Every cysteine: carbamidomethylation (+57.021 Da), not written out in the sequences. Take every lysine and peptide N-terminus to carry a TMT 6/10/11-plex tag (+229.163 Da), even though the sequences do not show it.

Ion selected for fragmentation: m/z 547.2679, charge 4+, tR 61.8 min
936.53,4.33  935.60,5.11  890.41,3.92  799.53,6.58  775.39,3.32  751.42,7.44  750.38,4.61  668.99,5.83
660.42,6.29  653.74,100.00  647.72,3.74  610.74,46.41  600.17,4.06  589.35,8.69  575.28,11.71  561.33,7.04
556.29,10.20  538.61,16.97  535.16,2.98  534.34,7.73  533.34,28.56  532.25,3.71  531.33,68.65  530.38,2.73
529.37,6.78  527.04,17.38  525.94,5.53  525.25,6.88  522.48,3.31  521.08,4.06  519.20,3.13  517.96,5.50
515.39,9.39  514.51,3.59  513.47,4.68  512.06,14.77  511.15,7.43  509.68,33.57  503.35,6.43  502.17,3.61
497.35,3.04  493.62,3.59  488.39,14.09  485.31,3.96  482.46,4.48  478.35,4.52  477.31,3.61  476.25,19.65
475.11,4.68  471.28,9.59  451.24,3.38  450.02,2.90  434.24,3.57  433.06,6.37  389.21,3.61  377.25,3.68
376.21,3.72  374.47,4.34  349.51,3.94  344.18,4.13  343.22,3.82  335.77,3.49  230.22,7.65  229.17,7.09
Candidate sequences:
- AM[+15.9949]LHQEGHM[+15.9949]DDALSLTR - 0.99
Mods: oxidation on M2 and oxidation on M9
Elemental formula: C87[13C]4H149N26[15N]O31S2
Monoisotopic mass: 2185.0459 Da
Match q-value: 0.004
Protein: Ryanodine receptor 1 (Ryr1, E9PZQ0)
Residues: 377-393
Fragment ions:
389.21 y3
471.28 b10 3+
476.25 y4
477.31 y4 M+1
509.68 b11 3+
533.34 a3 or b12 3+
561.33 b3
575.28 b8 2+
589.35 y5
660.42 y6
775.39 y7

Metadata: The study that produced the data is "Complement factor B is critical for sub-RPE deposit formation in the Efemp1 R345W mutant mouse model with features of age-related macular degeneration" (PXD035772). Sample: Mus musculus. Digestion: trypsin. Spectra were recorded on Orbitrap Fusion Lumos using CID fragmentation. Fragment tolerance: 0.5 m/z.